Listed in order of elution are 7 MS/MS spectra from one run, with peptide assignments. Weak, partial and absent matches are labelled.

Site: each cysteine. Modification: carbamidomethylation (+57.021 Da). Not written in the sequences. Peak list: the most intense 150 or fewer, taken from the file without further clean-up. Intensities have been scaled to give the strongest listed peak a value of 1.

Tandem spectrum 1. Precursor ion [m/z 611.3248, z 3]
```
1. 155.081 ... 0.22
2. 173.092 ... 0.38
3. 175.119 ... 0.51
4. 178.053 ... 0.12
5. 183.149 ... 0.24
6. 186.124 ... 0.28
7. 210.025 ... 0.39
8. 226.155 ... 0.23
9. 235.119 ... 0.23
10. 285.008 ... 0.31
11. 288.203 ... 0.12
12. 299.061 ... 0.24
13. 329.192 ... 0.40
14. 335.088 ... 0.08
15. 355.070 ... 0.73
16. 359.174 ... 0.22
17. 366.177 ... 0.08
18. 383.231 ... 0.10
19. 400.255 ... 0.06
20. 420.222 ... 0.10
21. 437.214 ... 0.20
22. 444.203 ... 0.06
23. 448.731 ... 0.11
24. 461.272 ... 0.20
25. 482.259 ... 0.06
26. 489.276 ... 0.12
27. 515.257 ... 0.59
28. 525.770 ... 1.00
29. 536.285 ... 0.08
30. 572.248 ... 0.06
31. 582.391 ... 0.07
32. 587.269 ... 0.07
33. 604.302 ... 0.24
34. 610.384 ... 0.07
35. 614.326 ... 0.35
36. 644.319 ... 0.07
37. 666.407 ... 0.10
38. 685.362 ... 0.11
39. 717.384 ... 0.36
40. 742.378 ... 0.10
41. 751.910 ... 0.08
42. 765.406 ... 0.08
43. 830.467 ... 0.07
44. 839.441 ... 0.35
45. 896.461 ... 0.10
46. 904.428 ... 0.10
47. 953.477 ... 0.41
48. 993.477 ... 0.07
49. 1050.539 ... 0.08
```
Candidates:
- M(+15.99)IIKEGTDPLLDGEKR picked at isotope +1	0.70
- something unlisted	0.30
Peak annotations: 175.12 y1; 444.20 b8-NH3^2; 489.28 y4; 587.27 y5-NH3; 604.30 y5; 614.33 b11^2; 717.38 y6; 830.47 y7; 904.43 b8

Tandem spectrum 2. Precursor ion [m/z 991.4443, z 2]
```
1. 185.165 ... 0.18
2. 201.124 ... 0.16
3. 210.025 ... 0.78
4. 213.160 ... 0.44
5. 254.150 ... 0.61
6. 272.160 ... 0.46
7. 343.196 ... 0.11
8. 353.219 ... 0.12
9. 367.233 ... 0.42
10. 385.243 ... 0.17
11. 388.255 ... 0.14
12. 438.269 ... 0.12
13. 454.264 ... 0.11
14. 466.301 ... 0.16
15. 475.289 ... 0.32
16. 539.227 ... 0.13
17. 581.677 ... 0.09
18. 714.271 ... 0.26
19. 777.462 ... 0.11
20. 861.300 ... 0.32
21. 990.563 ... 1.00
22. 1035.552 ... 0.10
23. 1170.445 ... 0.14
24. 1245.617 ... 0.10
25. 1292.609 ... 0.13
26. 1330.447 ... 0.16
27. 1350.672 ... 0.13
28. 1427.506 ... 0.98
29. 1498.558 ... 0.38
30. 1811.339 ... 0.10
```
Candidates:
- IVATVAPCCSGD(-18.01)MVTCMK	0.35
- IVATVAPCCS(-18.01)GDMVTCMK	0.05
- something unlisted	0.60
Peak annotations under the best match: 185.17 a2; 201.12 internal TV; 213.16 b2; 254.15 internal VAT-H2O; 272.16 internal VAT; 343.20 internal ATVA; 367.23 b4-H2O; 385.24 b4; 466.30 b5-H2O; 539.23 y4; 714.27 y12^2; 1170.45 y10; 1330.45 y11; 1427.51 y12; 1498.56 y13

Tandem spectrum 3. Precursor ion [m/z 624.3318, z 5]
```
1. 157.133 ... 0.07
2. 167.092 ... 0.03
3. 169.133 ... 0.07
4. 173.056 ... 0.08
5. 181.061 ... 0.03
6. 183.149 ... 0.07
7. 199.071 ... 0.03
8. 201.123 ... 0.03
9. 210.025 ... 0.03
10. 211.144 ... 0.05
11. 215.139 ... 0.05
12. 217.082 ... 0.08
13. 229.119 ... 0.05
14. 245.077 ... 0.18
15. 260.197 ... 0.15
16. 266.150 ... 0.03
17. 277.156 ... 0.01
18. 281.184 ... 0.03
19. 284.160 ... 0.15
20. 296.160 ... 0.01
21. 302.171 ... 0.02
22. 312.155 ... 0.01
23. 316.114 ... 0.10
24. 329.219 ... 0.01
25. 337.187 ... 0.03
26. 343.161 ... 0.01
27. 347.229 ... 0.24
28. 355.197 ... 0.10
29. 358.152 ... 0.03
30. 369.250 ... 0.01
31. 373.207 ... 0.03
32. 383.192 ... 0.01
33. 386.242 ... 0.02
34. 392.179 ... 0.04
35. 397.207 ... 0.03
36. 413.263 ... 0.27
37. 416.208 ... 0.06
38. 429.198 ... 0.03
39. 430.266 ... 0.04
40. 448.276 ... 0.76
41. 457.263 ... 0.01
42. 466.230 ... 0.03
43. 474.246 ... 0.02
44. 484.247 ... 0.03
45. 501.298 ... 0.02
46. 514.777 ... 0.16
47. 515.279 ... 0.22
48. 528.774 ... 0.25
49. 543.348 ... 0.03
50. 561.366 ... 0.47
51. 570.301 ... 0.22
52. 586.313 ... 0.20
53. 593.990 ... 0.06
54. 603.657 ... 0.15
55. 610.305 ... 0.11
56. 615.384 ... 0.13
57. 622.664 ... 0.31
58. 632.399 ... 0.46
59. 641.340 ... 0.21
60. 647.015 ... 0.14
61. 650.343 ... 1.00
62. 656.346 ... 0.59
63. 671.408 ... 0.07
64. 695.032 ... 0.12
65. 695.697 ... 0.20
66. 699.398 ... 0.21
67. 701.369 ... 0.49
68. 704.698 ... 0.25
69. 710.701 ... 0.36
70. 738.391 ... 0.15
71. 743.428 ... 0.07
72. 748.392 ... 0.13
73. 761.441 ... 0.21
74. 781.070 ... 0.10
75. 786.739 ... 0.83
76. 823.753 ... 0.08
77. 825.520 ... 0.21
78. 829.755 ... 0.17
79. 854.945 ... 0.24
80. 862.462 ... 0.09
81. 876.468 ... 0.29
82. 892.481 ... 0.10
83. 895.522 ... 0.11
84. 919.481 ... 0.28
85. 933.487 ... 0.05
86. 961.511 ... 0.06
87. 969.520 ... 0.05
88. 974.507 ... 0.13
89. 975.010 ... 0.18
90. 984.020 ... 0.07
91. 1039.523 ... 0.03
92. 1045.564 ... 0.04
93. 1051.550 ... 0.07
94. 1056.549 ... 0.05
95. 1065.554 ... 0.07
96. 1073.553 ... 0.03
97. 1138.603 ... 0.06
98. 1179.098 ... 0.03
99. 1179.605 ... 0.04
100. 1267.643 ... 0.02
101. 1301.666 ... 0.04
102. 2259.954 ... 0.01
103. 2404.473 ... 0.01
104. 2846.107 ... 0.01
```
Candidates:
- RMAGLGLYGHYVRPHVGTYLDEAITSIK	0.99
Modified residues: none | Elemental formula: C141H221N39O39S | Error: -0.1 ppm | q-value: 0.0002 | Termini: one end was not made by the enzyme
Peak annotations: 260.20 y2; 281.18 y5^2; 284.16 internal ITS-H2O; 302.17 internal ITS; 316.11 internal DEA; 329.22 y3-H2O; 347.23 y3; 358.15 internal YGH; 373.21 internal AITS; 392.18 internal YLD; 416.21 b4; 429.20 internal LDEA; 430.27 y4-H2O; 448.28 y4; 528.77 b10^2; 543.35 y5-H2O; 561.37 y5; 570.30 b15^3; 586.31 b6; 610.31 b11^2; 632.40 y6; 699.40 b7; 743.43 y7-H2O; 761.44 y7; 854.95 b15^2; 862.46 b8; 876.47 y8; 919.48 b9; 974.51 b18-H2O^2; 975.01 b18-NH3^2; 1039.52 b10-NH3; 1056.55 b10; 1179.10 b21^2; 1179.61 b21^2 M+1

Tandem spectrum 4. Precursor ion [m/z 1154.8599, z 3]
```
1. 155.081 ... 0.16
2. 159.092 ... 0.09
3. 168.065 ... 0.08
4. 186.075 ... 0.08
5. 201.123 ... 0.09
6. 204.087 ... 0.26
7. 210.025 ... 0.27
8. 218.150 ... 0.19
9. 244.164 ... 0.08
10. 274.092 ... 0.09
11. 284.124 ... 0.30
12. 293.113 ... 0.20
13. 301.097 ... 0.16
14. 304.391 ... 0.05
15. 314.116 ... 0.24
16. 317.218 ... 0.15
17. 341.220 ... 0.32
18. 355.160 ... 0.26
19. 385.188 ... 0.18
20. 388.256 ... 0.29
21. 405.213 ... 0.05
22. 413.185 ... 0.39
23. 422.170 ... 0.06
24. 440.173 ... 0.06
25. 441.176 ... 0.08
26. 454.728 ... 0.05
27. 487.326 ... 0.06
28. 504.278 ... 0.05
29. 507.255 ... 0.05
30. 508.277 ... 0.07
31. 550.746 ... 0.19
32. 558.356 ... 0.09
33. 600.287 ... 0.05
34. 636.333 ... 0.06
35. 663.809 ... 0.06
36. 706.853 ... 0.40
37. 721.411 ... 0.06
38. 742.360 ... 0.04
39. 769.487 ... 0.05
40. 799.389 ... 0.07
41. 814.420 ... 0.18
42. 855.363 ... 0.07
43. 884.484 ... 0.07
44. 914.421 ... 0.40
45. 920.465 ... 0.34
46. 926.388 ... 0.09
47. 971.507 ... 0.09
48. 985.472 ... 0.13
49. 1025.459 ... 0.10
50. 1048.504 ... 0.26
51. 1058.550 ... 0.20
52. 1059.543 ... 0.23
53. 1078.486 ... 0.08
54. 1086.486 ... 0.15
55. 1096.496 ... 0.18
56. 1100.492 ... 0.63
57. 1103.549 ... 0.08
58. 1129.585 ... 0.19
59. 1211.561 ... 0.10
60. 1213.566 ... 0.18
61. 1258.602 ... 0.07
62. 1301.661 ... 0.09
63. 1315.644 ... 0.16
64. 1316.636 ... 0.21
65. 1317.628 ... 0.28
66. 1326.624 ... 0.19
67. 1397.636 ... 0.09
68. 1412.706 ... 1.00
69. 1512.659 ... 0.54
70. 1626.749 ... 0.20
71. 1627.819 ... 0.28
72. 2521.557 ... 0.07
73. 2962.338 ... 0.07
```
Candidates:
- VTGEDGSEGFSDLFQENSMLQRENDTLRMR picked at isotope +1	0.30
- EAGLEGWSTMVTEGPECKCIISLNLSTCYR picked at isotope +1	0.10
- something unlisted	0.60
Peak annotations under the best match: 201.12 b2; 1301.66 y10-NH3; 1315.64 y21^2

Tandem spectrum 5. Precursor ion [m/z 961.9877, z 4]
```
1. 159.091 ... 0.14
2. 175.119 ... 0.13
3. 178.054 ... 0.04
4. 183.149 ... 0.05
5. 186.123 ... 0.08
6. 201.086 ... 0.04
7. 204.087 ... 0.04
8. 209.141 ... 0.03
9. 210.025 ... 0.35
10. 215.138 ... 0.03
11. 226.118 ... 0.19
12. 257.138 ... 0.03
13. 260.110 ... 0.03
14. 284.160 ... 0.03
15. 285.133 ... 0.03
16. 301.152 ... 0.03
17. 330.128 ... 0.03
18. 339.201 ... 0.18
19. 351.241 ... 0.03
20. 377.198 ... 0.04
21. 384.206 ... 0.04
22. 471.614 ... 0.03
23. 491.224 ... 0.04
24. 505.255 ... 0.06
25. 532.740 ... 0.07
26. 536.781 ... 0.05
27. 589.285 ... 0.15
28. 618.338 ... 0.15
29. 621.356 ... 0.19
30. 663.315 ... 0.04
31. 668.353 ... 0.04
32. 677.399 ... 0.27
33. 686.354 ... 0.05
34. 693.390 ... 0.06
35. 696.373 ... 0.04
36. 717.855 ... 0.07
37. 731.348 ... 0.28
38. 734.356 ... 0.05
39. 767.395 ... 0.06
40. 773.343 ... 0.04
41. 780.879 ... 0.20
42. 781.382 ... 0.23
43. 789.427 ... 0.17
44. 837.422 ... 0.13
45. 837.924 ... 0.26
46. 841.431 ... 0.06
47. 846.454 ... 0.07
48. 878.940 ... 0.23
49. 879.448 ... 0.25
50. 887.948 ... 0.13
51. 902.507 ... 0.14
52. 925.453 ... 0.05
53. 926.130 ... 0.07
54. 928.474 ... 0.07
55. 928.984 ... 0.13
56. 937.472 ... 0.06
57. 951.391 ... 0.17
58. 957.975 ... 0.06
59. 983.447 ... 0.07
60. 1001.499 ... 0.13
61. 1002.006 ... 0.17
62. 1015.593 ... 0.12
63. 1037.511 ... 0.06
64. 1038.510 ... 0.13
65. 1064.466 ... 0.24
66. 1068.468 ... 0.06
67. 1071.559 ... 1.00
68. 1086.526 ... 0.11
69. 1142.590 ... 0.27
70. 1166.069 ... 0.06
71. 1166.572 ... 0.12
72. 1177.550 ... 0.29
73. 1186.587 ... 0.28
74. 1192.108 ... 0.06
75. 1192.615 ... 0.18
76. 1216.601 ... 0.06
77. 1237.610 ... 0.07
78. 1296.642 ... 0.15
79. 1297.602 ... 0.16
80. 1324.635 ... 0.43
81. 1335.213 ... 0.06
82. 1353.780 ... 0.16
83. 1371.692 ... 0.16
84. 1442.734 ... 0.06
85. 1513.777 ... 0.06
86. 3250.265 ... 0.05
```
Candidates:
- RYPCGMWILFHVLTVQAEEAAGKDPQEVLQAMR picked at isotope +1	0.70
- RYPCGMWILFHVLTVQ(+0.98)AEEAAGKDPQEVLQAMR	0.25
Peak annotations under the best match: 159.09 W immonium; 175.12 y1; 186.12 internal GK; 201.09 internal AE; 215.14 internal LT; 226.12 internal PQ; 257.14 internal FH-CO; 285.13 internal FH; 301.15 internal GKD; 330.13 internal AEE; 377.20 y3; 505.26 y4; 532.74 b8^2; 589.29 b9^2; 618.34 y5; 686.35 y12^2; 731.35 b11^2; 780.88 b12^2; 781.38 b12^2 M+1; 837.42 b13^2; 837.92 b13^2 M+1; 846.45 y7; 878.94 b14-H2O^2; 879.45 b14-H2O^2 M+1; 887.95 b14^2; 928.47 b15-H2O^2; 928.98 b15-NH3^2; 937.47 b15^2; 951.39 b7; 1001.50 b16^2; 1002.01 b16^2 M+1; 1064.47 b8; 1071.56 y9; 1142.59 y21^2; 1166.07 b19^2; 1166.57 b19^2 M+1; 1177.55 b9; 1186.59 y10; 1192.11 y22^2; 1192.62 y22^2 M+1; 1296.64 a10; 1324.64 b10; 1371.69 y12; 1442.73 y13; 1513.78 y14

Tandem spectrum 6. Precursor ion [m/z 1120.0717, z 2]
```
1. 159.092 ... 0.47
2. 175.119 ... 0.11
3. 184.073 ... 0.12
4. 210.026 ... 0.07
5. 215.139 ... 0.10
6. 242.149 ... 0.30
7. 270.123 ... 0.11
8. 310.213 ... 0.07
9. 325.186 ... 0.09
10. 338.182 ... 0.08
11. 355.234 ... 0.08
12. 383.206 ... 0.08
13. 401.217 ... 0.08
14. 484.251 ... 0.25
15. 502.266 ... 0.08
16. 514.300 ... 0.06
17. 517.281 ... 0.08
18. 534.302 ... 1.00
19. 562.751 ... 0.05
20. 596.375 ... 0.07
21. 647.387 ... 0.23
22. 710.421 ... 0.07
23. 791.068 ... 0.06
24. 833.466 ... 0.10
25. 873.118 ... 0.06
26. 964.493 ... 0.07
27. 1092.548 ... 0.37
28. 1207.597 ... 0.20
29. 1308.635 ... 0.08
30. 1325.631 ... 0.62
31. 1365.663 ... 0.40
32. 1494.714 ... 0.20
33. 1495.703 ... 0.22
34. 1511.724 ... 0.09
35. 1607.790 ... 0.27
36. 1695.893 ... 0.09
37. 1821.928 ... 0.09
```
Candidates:
- TLW(+15.99)TILEGTDQMWLPVYR picked at isotope +1	0.98
Modified residues: oxidation on W3 | Elemental formula: C104H156N24O29S
Peak annotations: 159.09 W immonium; 175.12 y1; 215.14 b2; 310.21 internal LPV; 338.18 y2; 517.28 y4-NH3; 534.30 y4; 647.39 y5; 833.47 y6; 964.49 y7; 1207.60 y9; 1308.64 y10; 1365.66 y11; 1494.71 y12; 1607.79 y13; 1821.93 y15

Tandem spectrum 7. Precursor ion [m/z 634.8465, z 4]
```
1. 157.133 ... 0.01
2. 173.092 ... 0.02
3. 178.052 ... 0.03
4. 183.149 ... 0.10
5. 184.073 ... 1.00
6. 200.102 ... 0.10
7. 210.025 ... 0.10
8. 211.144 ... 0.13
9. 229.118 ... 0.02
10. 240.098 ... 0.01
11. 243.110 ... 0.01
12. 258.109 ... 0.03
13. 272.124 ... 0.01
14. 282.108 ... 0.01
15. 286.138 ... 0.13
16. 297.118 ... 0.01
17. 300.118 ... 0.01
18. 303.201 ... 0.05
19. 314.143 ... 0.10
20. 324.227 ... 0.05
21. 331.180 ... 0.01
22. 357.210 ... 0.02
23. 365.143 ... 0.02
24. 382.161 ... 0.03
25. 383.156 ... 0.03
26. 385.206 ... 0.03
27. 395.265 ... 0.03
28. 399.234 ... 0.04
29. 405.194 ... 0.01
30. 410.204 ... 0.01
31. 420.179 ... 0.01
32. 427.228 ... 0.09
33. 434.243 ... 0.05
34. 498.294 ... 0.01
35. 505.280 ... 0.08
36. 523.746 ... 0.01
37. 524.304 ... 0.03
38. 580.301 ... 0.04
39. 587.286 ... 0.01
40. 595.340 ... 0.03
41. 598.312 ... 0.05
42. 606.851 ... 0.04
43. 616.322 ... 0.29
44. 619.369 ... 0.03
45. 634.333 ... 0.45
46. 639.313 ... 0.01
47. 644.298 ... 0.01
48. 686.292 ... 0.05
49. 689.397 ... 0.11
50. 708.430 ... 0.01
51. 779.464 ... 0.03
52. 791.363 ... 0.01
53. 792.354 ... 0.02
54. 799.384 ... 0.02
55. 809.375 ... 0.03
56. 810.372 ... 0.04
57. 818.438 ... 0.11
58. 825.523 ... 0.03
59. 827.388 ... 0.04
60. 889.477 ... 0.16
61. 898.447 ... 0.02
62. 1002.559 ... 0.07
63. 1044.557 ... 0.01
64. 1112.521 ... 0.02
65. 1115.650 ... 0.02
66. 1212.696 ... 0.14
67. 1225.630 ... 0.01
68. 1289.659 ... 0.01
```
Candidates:
- AQNLPDSTLGDLVPLIAEALAMGVK	0.99
Modified residues: none | Elemental formula: C112H190N28O36S | Error: -1.9 ppm | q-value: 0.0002 | Termini: one end was not made by the enzyme
Peak annotations: 200.10 b2; 272.12 internal AEA; 282.11 internal PDS-H2O; 286.14 internal LGD; 297.12 b3-NH3; 300.12 internal PDS; 303.20 y3; 314.14 b3; 324.23 internal PLI; 385.21 internal GDLV; 395.27 internal PLIA; 399.23 a4; 410.20 b4-NH3; 427.23 b4; 434.24 y4; 505.28 y5; 524.30 internal PLIAE; 595.34 internal PLIAEA; 606.85 y12^2; 639.31 b6; 689.40 y7; 809.38 b8-H2O; 818.44 y8; 827.39 b8; 889.48 y9; 1002.56 y10; 1112.52 b11; 1115.65 y11; 1212.70 y12

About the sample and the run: Organism: Salmo salar. Sample conditions: material: blood plasma. The proteins were cleaved with trypsin. Acquisition instrument: Q Exactive.